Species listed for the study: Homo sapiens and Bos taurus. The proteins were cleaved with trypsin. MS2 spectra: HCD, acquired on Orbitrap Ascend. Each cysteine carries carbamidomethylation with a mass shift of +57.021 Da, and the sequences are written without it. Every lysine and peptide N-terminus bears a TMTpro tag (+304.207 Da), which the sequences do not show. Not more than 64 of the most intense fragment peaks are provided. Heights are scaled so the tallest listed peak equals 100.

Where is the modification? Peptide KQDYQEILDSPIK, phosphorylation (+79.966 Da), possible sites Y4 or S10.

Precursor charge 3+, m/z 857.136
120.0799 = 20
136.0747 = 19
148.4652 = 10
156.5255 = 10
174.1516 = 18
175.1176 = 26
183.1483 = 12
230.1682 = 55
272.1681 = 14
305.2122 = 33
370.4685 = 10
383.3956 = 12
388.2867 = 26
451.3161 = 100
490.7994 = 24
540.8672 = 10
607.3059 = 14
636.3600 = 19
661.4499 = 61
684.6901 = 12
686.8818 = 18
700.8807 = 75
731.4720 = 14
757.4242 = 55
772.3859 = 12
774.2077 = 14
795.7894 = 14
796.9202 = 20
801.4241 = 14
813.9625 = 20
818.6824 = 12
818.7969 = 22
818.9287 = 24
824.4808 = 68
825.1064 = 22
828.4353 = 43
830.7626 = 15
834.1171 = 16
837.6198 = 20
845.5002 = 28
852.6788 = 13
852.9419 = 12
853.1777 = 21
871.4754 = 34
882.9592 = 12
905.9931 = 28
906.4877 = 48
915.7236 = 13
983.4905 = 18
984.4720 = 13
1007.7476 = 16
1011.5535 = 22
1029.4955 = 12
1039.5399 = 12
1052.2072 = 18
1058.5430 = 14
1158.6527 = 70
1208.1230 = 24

The modification is on S10: KQDYQEILDS[Phospho]PIK. Putting the modification on S10 matches b6²⁺ at 700.8807, b7²⁺ at 757.4242 and b9²⁺ at 871.4754; putting it on Y4 does not.

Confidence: 0.99
Peak identities: imm. Y (136.0747), cleaved tag (305.2122), y1 (451.3161), b3²⁺ (490.7994), b5²⁺ (636.3600), y3 (661.4499), b6²⁺ (700.8807), b7²⁺ (757.4242), b8²⁺ (813.9625), p-H3PO4³⁺ (824.4808), y5-H3PO4 (845.5002), b9²⁺ (871.4754), b10-H3PO4²⁺ (905.9931), b10-H3PO4²⁺ 13C (906.4877)